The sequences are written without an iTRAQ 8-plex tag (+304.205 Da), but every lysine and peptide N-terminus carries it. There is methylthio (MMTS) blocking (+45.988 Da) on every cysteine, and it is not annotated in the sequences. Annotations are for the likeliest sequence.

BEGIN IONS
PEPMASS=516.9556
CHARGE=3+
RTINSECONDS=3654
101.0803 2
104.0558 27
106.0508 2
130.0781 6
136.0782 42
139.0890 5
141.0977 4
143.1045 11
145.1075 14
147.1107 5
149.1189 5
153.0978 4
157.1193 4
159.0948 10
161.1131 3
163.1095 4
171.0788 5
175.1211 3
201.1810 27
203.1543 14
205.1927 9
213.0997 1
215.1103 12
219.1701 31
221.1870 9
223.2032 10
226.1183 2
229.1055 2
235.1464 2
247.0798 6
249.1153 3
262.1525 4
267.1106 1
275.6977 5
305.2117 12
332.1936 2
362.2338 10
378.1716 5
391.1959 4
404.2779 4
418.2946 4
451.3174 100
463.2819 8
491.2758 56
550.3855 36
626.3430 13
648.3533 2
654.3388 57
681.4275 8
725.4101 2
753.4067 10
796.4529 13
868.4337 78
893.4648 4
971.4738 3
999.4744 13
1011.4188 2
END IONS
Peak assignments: y1 = 451.3174, b5 = 868.4337, b3 = 654.3388, b2 = 491.2758, y2 = 550.3855, y4 = 796.4529, a3 = 626.3430, b6 = 999.4744, whole tag = 305.2117, b1 = 362.2338, b4 = 753.4067, a2 = 463.2819, y3 = 681.4275, y2²⁺ = 275.6977, a6 = 971.4738, a4 = 725.4101
Interpretation: GEYVDMVK
Match confidence: 0.99
Modified residues: only the fixed ones | Molecular formula: C55[13C]14H113N15[15N]2O20S | Calculated mass: 1547.8479 Da | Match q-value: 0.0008 | Precursor neutral mass: 1547.845 Da

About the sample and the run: The study covers Lupinus albus and Lupinus mutabilis. Sample details: material: embryonic axes; time: 96 h in vitro culture; medium: Heller medium. The digestion used trypsin. The data come from Q Exactive.